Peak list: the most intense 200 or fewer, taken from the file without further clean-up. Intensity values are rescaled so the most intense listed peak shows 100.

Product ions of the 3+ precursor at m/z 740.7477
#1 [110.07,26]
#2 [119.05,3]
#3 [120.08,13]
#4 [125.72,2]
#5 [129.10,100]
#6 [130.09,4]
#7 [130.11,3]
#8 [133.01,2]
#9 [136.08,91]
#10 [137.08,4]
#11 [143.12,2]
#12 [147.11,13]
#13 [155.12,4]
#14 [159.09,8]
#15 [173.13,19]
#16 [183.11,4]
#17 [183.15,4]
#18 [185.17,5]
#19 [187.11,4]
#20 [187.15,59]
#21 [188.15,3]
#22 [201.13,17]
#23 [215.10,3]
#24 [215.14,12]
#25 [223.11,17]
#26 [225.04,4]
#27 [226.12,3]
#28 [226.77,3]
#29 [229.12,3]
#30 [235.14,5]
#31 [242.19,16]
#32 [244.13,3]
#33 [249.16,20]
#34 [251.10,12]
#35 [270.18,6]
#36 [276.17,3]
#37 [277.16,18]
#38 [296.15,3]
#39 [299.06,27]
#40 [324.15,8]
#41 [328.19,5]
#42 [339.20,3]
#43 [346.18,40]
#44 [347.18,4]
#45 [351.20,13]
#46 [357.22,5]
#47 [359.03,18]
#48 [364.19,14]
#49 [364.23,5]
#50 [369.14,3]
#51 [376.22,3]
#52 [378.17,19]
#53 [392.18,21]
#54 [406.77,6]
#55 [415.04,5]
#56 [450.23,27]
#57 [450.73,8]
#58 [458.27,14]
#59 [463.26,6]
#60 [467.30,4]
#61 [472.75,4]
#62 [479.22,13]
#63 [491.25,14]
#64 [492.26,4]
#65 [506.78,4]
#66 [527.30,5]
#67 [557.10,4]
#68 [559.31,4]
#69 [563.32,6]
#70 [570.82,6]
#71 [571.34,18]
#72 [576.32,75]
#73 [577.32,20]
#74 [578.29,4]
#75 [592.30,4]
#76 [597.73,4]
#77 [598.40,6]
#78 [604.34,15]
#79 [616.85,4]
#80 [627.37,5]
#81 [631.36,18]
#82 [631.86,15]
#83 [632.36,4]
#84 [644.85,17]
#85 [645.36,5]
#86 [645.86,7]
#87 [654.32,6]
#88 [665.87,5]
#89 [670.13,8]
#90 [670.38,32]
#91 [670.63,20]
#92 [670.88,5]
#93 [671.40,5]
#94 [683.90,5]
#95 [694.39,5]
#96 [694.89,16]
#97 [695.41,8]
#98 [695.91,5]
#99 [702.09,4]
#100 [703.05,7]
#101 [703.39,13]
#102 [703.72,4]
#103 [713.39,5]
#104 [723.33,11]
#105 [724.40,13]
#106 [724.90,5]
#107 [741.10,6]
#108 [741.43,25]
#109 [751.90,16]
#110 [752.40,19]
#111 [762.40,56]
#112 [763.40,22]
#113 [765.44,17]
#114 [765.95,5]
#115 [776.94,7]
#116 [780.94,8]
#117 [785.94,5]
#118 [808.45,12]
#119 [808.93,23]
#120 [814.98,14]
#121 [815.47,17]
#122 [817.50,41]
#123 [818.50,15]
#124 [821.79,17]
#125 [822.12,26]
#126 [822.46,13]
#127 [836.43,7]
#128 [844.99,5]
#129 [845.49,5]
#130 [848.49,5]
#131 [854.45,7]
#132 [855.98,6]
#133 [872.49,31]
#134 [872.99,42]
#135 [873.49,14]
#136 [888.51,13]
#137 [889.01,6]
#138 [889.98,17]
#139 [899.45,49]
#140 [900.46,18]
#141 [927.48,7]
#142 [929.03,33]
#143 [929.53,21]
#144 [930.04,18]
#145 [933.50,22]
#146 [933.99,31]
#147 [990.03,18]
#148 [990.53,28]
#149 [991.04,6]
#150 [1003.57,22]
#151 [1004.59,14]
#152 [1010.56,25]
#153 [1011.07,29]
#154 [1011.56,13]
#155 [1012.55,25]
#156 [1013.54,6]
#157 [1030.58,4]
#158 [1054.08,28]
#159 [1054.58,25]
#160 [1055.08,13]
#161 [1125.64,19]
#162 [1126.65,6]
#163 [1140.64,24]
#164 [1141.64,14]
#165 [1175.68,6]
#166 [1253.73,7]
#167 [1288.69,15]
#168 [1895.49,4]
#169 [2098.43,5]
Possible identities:
#1 LKLSYLDVYLIHWPQGFK (confidence 0.99)
PTMs: none | Elemental formula: C110H162N24O25 | Mass error: +3.1 ppm | Neutral mass: 2219.221 Da | Order not shown by the fragments: P14-Q15, G16-F17
Peak identities: imm. H 110.07; imm. F 120.08; y1-H2O+ 129.10; y1-NH3+ 130.09; y1-H2O+ isotope 130.11; imm. Y 136.08; imm. Y isotope 137.08; y1+ 147.11; imm. W 159.09; b2+ 242.19; y2-NH3+ 277.16; internal-LDV 328.19; internal-LSY-H2O 346.18; internal-LSY-H2O isotope 347.18; y3+ 351.20; internal-LSY 364.19; internal-VYL 376.22; internal-DVY 378.17; internal-YLD 392.18; y7++ 450.23; y7++ isotope 450.73; b8-NH3++ 458.27; internal-SYLD 479.22; internal-YLDV 491.25; y8++ 506.78; internal-YLIH 527.30; y9++ 563.32; y5+ 576.32; y5+ isotope 577.32; y10++ 644.85; y10++ isotope 645.36; y10++ 2nd isotope 645.86; y11++ 694.39; y17+++ 703.05; y12++ 751.90; y12++ isotope 752.40; y6+ 762.40; y6+ isotope 763.40; y13++ 808.45; b7-H2O+ 815.47; y14++ 889.98; y7+ 899.45; y15++ 933.50; y16++ 990.03; y16++ isotope 990.53; y16++ 2nd isotope 991.04; y8+ 1012.55; y17++ 1054.08; y17++ isotope 1054.58; y17++ 2nd isotope 1055.08; y9+ 1125.64; y10+ 1288.69

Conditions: The sample was taken from Homo sapiens. Fragmentation was done with HCD.